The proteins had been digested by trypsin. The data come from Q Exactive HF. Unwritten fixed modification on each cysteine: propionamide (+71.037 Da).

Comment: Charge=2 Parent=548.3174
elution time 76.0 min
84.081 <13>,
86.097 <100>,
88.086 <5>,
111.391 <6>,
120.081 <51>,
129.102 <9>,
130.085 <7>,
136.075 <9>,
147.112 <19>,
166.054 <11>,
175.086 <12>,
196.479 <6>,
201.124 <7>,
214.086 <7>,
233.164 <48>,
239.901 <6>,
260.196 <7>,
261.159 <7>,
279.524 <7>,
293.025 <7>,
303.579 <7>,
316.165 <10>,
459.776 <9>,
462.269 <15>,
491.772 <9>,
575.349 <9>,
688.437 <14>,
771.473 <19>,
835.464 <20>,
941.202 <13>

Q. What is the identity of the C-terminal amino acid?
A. Lysine [K].

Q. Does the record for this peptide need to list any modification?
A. Affirmative: oxidation on M3 and oxidation on W6.

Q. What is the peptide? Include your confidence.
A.
* LFM(ox)ILW(ox)LK, probability 0.90

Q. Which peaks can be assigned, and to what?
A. 86.097 Imm-L/I, 120.081 Imm-F, 233.164 a2, 835.464 y6, 771.473 y6-CH4SO, 147.112 y1, 462.269 y3, 688.437 y5, 84.081 Imm-K-NH3, 316.165 internal LW(ox), 129.102 y1-H2O, 575.349 y4, 459.776 y7-CH4SO^2+, 491.772 y7^2+, 130.085 y1-NH3, 260.196 y2, 261.159 b2

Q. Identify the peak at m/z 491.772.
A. You are looking at y7^2+ at m/z 491.772, which corresponds to the last 7 residues (FMILWLK), charge 2+.

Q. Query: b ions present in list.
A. b2.

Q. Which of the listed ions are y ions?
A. y1, y2, y3, y4, y5, y6 and y7.

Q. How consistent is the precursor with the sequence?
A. Since the calculated m/z is 548.3172, the error works out to +0.4 ppm.